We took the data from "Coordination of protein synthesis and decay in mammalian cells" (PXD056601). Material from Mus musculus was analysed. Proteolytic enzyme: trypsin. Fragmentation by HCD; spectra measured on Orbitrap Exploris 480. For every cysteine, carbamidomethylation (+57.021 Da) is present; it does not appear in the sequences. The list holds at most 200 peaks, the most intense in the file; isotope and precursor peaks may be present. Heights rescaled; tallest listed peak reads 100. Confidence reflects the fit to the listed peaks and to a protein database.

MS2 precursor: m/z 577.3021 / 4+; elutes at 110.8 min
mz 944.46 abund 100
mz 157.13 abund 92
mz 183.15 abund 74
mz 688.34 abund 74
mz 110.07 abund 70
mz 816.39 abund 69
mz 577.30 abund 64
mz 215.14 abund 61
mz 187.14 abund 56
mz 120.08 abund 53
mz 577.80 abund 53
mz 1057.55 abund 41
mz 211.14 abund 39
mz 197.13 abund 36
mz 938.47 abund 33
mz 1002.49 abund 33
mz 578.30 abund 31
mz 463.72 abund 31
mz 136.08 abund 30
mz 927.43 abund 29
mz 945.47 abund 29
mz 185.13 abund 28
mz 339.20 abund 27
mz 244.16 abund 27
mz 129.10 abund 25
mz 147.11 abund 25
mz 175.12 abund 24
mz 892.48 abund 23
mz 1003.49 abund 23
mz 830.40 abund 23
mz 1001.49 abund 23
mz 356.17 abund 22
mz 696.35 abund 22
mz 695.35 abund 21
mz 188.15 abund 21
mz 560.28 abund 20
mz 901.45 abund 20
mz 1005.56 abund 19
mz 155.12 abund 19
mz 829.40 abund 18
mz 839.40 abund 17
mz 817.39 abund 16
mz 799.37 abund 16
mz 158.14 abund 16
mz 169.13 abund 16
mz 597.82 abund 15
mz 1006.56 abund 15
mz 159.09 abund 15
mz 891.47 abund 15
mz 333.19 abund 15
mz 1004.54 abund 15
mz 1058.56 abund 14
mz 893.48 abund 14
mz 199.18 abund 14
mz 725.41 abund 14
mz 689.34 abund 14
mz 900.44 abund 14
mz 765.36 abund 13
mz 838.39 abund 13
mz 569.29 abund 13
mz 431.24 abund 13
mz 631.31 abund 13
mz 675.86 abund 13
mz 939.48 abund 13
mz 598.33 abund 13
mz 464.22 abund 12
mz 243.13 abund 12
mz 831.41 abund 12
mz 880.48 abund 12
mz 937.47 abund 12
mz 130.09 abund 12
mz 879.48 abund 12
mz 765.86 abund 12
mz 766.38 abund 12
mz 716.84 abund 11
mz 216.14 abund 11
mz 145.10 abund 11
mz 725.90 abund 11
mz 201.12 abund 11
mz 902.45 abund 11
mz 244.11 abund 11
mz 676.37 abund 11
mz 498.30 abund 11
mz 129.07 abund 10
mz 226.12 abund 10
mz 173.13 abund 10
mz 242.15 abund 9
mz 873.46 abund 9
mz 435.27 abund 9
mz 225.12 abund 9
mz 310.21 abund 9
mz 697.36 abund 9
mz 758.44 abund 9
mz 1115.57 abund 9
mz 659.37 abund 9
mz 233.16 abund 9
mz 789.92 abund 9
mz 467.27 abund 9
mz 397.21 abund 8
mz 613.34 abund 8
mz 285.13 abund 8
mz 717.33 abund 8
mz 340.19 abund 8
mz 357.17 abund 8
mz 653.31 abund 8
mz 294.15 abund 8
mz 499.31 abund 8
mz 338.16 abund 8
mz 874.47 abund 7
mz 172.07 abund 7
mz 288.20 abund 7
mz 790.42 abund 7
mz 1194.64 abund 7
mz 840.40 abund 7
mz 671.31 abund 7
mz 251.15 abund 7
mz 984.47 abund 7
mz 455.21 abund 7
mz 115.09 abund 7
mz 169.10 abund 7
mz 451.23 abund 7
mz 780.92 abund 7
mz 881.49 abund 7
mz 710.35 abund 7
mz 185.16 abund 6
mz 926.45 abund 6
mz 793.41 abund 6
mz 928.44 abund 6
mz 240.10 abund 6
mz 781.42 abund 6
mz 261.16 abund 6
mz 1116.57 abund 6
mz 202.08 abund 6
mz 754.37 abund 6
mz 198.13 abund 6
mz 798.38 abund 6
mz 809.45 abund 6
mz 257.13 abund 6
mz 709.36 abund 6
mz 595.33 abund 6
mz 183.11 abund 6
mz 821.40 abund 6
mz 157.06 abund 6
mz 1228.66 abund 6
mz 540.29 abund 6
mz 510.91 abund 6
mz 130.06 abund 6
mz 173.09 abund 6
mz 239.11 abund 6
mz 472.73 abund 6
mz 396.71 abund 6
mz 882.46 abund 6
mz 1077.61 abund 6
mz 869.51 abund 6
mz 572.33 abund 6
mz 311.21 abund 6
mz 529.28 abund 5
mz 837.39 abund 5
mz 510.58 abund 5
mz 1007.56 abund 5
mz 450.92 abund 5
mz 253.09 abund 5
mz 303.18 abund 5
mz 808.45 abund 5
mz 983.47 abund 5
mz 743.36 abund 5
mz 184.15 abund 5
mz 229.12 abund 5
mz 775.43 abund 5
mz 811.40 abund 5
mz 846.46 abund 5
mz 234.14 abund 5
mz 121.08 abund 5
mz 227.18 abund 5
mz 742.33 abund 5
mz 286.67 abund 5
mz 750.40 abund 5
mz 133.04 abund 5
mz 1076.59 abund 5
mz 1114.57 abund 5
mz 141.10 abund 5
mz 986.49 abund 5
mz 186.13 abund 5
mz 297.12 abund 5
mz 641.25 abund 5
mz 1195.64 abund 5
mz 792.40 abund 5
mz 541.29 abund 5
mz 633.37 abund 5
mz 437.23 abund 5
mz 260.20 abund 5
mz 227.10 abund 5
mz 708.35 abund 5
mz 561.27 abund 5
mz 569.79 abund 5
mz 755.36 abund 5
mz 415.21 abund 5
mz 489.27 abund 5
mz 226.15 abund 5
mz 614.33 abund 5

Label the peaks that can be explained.
175.12: y1 +R
288.20: y2 +I
435.27: y3 +F
572.33: y4 +H
286.67: y4 2+
659.37: y5 +S
758.44: y6 +V
873.46: y7 +D
437.23: y7 2+
529.28: y9 2+ +IA
1194.64: y10 +H
597.82: y10 2+
675.86: y12 2+ +GV
450.92: y12 3+
725.41: y13 2+ +V
789.92: y14 2+ +E
846.46: y15 2+ +L
243.13: b2 +EL
780.92: y14-H2O 2+
225.12: b2-H2O
710.35: b7-H2O
839.40: b8-H2O
938.47: b9-H2O
766.38: b15-NH3 2+
1001.49: b19-NH3 2+
1057.55: b20-H2O 2+
215.14: a2
110.07: H immonium
120.08: F immonium
121.08: F immonium 13C
216.14: a2 13C
598.33: y10 2+ 13C
781.42: y14-H2O 2+ 13C
790.42: y14 2+ 13C
840.40: b8-H2O 13C
939.48: b9-H2O 13C
1195.64: y10 13C

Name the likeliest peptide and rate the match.
ELSNGNLEVGVHIADVSHFIR, confident

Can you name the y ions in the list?
y1, y2, y3, y4, y5, y6, y7, y9, y10, y12, y13, y14 and y15.

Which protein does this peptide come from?
Exosome complex exonuclease RRP44 (Dis3, Q9CSH3), residues 494 to 514.